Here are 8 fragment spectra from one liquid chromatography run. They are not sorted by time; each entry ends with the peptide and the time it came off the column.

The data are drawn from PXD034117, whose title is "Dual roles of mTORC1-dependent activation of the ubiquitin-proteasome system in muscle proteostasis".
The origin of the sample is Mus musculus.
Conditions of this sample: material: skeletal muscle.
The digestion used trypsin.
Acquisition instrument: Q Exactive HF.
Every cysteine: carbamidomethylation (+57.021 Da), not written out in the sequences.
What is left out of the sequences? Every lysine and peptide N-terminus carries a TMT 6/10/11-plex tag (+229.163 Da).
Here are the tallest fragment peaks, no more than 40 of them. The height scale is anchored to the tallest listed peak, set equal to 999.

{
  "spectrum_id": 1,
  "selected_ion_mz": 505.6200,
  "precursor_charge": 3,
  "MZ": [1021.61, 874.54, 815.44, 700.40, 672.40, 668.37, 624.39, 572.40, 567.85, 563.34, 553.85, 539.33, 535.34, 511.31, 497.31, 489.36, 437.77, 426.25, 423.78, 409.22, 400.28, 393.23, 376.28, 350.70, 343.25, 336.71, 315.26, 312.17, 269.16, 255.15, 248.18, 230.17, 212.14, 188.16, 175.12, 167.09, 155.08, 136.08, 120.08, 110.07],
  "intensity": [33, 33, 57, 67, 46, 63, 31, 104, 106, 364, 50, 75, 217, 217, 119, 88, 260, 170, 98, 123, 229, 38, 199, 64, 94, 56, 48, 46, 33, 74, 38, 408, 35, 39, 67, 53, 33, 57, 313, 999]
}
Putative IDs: {"LGYHFELPGPR": 0.90}
Marked peaks:
y1: 175.12
y4: 426.25
y5: 539.33
y6: 668.37
y7: 815.44
b1: 343.25
b2: 400.28
b3: 563.34
b4: 700.40
b4++: 350.70
y2-NH3: 255.15
y3-NH3: 312.17
y4-NH3: 409.22
a1: 315.26
a3: 535.34
a4: 672.40
int. PG: 155.08
Imm-H: 110.07
Imm-F: 120.08
Imm-Y: 136.08
tag ion: 230.17
Retention time: 57.9 min

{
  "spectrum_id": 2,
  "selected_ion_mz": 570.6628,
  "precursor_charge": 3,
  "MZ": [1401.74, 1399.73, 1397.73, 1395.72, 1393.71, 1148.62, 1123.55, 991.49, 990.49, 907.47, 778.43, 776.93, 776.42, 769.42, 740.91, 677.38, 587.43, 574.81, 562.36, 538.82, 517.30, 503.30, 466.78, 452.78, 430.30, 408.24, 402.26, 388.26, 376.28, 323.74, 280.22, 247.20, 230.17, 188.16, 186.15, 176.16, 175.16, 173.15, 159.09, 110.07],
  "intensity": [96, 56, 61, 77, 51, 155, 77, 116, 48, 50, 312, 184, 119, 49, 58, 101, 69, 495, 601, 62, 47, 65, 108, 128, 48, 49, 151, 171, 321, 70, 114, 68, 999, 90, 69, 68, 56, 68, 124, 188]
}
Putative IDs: {"KSEETDWK": 0.99}
Marked peaks:
y1: 376.28
y2: 562.36
y3: 677.38
y4: 778.43
y5: 907.47
y7: 1123.55
b1: 587.43
b3++: 402.26
b4++: 466.78
b5++: 517.30
b6: 1148.62
b6++: 574.81
Imm-W: 159.09
tag ion: 230.17
Retention time: 31.8 min

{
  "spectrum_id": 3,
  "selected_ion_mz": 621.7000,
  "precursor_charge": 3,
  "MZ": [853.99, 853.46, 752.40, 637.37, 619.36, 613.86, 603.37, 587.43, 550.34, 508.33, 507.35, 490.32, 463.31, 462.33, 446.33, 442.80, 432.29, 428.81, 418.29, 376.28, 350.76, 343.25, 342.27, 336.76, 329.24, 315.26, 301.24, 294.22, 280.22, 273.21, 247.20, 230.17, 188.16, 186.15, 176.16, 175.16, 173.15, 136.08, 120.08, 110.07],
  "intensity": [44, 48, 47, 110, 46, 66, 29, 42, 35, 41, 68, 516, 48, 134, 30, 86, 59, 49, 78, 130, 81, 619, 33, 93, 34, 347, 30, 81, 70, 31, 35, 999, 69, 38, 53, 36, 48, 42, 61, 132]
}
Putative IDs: {"KIYFTDSSSK": 0.99}
Marked peaks:
y1: 376.28
y2: 463.31
y3: 550.34
y4: 637.37
y5: 752.40
b1: 587.43
b1++: 294.22
b2++: 350.76
b3++: 432.29
b6++: 613.86
y4-H2O: 619.36
Imm-F: 120.08
Imm-Y: 136.08
tag ion: 230.17
Retention time: 43.3 min

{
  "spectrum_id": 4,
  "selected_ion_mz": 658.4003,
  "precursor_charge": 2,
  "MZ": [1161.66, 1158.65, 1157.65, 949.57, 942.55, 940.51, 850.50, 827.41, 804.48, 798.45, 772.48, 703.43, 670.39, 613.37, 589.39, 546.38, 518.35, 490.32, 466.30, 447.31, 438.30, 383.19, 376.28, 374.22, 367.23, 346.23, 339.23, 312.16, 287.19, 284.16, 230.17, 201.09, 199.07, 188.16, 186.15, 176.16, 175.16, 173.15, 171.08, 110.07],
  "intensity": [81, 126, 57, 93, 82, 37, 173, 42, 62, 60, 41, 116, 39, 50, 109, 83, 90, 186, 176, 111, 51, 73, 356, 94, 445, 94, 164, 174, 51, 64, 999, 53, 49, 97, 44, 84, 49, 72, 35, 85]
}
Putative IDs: {"HVFGQAAK": 0.99}
Marked peaks:
y1: 376.28
y2: 447.31
y3: 518.35
y5: 703.43
y6: 850.50
y7: 949.57
b1: 367.23
b2: 466.30
b3: 613.37
b4: 670.39
b5: 798.45
a1: 339.23
a2: 438.30
Imm-H: 110.07
tag ion: 230.17
Retention time: 27.2 min

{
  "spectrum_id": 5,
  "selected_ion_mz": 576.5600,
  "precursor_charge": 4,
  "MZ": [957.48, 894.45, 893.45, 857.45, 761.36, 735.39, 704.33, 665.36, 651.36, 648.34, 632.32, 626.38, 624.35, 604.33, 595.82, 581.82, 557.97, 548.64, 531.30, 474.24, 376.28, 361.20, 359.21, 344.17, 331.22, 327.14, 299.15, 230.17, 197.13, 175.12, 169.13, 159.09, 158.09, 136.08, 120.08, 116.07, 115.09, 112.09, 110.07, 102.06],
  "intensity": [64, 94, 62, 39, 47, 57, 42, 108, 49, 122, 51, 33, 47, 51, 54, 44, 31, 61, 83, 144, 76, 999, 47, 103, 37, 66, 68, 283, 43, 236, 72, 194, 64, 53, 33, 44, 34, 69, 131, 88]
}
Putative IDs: {"EDTEKERPVEVGDWR": 0.99}
Marked peaks:
y1: 175.12
y2: 361.20
y5: 632.32
y6: 761.36
y8: 957.48
b1: 359.21
b2: 474.24
b4: 704.33
b5++: 531.30
b6++: 595.82
b10+++: 557.97
b13+++: 648.34
y1-NH3: 158.09
y2-NH3: 344.17
b7-NH3++: 665.36
a1: 331.22
int. PV-CO: 169.13
int. PV: 197.13
Imm-E: 102.06
Imm-R-NH3: 112.09
Imm-W: 159.09
tag ion: 230.17
Retention time: 35.9 min

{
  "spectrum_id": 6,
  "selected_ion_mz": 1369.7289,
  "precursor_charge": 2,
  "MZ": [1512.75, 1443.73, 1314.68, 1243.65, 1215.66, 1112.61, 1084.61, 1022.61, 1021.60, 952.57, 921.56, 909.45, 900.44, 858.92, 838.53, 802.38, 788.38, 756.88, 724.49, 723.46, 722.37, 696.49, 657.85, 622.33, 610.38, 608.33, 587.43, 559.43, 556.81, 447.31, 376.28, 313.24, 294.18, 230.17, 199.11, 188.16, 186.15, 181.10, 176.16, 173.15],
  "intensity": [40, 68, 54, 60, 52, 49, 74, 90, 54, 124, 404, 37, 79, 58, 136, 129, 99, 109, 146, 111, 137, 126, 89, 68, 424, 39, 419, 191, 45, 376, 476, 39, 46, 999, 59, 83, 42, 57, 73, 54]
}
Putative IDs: {"KHNNCMAECLTPTIYAK": 0.99}
Marked peaks:
y1: 376.28
y2: 447.31
y3: 610.38
y4: 723.46
y6: 921.56
y7: 1022.61
b1: 587.43
b2: 724.49
b3: 838.53
b4: 952.57
b5: 1112.61
b6: 1243.65
b7: 1314.68
b8: 1443.73
b8++: 722.37
b9++: 802.38
b10++: 858.92
b11++: 909.45
b11-H2O++: 900.44
a1: 559.43
a2: 696.49
a5: 1084.61
a6: 1215.66
int. TP-H2O: 181.10
int. TP: 199.11
tag ion: 230.17
Retention time: 44.3 min

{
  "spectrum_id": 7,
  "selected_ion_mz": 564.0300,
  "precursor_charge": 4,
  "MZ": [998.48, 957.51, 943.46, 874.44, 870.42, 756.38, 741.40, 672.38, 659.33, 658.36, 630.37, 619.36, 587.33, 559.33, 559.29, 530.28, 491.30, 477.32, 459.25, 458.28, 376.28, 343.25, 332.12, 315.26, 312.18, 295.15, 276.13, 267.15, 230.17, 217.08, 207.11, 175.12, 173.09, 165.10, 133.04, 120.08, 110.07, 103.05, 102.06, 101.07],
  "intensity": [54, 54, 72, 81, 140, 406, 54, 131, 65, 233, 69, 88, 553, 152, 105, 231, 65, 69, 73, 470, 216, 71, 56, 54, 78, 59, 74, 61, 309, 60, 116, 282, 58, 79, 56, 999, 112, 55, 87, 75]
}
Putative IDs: {"LDEATDSFFQNPEAFHR": 0.90}
Marked peaks:
y1: 175.12
y2: 312.18
y3: 459.25
y4: 530.28
y5: 659.33
y6: 756.38
y7: 870.42
y8: 998.48
b1: 343.25
b2: 458.28
b3: 587.33
b4: 658.36
b6: 874.44
y2-NH3: 295.15
b5-H2O: 741.40
b7-H2O: 943.46
a1: 315.26
a3: 559.33
a4: 630.37
int. AT: 173.09
int. TD: 217.08
int. FQ: 276.13
Imm-Q: 101.07
Imm-E: 102.06
Imm-H: 110.07
Imm-F: 120.08
tag ion: 230.17
Retention time: 66.5 min

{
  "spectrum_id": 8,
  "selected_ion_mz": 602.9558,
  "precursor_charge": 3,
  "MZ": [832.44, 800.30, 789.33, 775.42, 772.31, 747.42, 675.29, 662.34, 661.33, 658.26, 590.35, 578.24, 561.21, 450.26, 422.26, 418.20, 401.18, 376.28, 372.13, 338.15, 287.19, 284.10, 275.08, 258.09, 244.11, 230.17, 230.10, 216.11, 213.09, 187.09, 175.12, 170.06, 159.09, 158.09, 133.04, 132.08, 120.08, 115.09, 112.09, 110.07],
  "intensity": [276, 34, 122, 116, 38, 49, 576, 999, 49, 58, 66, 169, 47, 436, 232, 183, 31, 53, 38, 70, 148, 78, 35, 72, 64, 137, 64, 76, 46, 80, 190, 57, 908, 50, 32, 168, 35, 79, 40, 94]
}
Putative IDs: {"GYPDIGWNPCGGER": 0.99}
Marked peaks:
y1: 175.12
y4: 418.20
y5: 578.24
y6: 675.29
y6++: 338.15
y7: 789.33
b1: 287.19
b2: 450.26
b4: 662.34
b5: 775.42
b6: 832.44
y1-NH3: 158.09
y4-NH3: 401.18
y5-NH3: 561.21
y6-NH3: 658.26
y7-NH3: 772.31
a2: 422.26
a5: 747.42
int. PD: 213.09
int. GW-CO: 216.11
int. PC-CO: 230.10
int. GW: 244.11
int. PC: 258.09
int. CGG: 275.08
int. NPC: 372.13
Imm-R-NH3: 112.09
Imm-C(cam): 133.04
Imm-W: 159.09
tag ion: 230.17
Retention time: 55.7 min